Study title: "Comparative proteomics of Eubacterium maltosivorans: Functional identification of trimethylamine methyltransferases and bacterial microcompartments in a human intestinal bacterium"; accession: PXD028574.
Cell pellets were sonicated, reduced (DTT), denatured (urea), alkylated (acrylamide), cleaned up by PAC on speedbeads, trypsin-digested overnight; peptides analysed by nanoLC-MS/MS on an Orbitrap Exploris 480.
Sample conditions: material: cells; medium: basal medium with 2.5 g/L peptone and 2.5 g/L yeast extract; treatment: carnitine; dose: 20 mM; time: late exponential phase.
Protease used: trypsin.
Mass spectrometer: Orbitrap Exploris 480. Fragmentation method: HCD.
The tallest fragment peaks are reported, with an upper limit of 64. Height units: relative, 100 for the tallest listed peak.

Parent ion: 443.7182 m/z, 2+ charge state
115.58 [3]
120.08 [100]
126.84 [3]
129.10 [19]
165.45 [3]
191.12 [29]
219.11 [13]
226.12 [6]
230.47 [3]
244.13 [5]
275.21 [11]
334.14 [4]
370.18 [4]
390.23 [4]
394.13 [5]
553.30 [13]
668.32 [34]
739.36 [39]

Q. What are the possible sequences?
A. FADYDKK
Assignment confidence: 99%
Competing matches: -

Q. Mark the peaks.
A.
ion	m/z
imm. F	120.08
y(6)	739.36
y(5)	668.32
a(2)	191.12
y(1)-H2O	129.10
b(2)	219.11
y(4)	553.30
y(2)	275.21
int. DK	244.13
int. DYD	394.13
y(3)	390.23
b(3)	334.14

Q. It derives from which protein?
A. Carbohydrate kinase (CPZ25_020305, A0A4P9CD09), residues 475 to 481.

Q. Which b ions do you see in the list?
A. b2 and b3.

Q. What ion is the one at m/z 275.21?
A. For m/z 275.21, the assignment is y(2): the last 2 residues (KK), charge 1+.

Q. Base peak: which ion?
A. It is imm. F at m/z 120.08: the immonium ion of phenylalanine.